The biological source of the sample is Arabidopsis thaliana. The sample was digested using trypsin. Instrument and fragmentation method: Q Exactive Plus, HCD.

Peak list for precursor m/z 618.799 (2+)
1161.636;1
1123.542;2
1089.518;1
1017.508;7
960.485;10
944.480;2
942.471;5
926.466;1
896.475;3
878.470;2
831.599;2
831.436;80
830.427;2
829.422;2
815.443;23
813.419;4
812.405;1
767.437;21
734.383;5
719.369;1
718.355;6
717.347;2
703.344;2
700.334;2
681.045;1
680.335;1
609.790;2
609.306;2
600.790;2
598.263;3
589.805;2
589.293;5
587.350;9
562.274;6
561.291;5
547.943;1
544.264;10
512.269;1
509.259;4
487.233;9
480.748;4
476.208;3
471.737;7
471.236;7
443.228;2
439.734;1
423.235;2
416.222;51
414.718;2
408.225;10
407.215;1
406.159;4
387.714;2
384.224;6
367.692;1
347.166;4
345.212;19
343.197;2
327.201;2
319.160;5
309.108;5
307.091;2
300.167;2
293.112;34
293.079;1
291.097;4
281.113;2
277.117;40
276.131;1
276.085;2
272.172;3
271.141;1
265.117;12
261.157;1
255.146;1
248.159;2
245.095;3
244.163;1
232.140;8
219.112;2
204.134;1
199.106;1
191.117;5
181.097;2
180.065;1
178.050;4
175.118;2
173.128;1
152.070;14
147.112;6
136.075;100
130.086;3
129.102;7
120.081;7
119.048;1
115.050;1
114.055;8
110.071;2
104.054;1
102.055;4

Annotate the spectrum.
ion	m/z
immonium E	102.055
immonium M	104.054
b(1)+	114.055
y(1)-H2O+	129.102
y(1)-NH3+	130.086
immonium Y	136.075
y(1)+	147.112
int PT-H2O	181.097
int PT	199.106
int PM[+15.9949]	245.095
y(2)+	248.159
int YE-CO	265.117
b(2)+	277.117
int YE	293.112
y(3)-H2O+	327.201
y(3)+	345.212
y(5)++	367.692
y(6)-CH4SO++	384.224
b(3)+	406.159
y(6)-H2O++	407.215
y(6)++	416.222
y(7)-H2O++	471.737
y(7)++	480.748
int PM[+15.9949]K[+114.0429]	487.233
y(8)++	562.274
y(4)+	587.350
prec-H2O++	609.790
y(5)+	734.383
y(6)-CH4SO+	767.437
y(6)-H2O+	813.419
y(6)+	831.436
y(7)-CH4SO+	896.475
y(7)-H2O+	942.471
y(7)+	960.485
y(8)+	1123.542

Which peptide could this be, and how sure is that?
#1 [+42.0106]-AYEPM[+15.9949]K[+114.0429]PTK (confidence 0.99)

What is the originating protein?
Small ribosomal subunit protein uS10y (RPS20B, Q9STY6), residues 2 to 10.

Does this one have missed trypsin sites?
It has none.

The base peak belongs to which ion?
That's immonium Y at m/z 136.075, in other words the immonium ion of tyrosine.